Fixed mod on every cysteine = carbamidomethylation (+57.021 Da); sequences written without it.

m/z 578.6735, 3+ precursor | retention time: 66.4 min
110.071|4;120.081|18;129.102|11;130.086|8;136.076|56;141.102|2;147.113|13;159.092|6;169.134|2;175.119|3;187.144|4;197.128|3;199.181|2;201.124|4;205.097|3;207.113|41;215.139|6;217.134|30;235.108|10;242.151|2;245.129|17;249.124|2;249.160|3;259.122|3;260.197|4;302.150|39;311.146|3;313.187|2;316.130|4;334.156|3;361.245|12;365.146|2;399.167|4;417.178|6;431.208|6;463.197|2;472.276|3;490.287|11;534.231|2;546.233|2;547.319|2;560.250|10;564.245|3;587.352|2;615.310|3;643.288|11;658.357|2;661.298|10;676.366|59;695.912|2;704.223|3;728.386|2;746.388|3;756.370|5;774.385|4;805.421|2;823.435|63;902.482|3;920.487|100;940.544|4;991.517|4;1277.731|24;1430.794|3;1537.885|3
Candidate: VPFIPEVNTVLPRPR
Estimated probability: 30%
Next best: none
Identified fragments: immonium F = 120.081, a2 = 169.134, y1 = 175.119, b2 = 197.128, y12++ = 695.912, y11 = 1277.731, y13 = 1537.885

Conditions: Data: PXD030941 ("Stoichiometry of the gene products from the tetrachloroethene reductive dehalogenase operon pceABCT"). Digestion: trypsin. Note that the instrument was Orbitrap Exploris 480.